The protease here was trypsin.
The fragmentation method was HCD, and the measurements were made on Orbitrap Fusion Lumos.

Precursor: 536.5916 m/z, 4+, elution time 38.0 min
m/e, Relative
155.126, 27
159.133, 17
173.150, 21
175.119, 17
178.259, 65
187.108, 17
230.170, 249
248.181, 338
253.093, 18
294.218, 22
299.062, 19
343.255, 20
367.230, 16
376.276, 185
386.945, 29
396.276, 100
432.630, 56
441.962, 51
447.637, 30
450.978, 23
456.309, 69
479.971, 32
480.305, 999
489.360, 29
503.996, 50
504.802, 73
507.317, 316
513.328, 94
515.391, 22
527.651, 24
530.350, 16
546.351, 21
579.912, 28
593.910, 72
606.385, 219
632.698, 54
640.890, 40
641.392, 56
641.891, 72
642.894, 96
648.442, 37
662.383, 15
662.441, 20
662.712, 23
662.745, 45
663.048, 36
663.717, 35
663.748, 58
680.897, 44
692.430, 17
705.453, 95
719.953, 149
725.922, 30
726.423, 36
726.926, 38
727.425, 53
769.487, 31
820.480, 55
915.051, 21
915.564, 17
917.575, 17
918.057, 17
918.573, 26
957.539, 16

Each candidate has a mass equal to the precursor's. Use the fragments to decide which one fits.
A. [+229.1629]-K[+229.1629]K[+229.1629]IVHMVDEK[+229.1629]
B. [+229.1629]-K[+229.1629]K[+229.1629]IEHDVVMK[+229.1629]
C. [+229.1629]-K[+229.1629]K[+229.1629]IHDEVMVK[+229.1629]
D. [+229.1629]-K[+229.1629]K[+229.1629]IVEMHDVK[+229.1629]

B ([+229.1629]-K[+229.1629]K[+229.1629]IEHDVVMK[+229.1629]).

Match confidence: 99%
Annotation:
230.170,intact tag
253.093,internal-HD
294.218,b1++
376.276,y1
396.276,b4+++
441.962,b5+++
480.305,b6+++
507.317,y2
513.328,b7+++
546.351,b8+++
593.910,b4++
606.385,y3
662.441,b5++
705.453,y4
719.953,b6++
769.487,b7++
820.480,y5
957.539,y6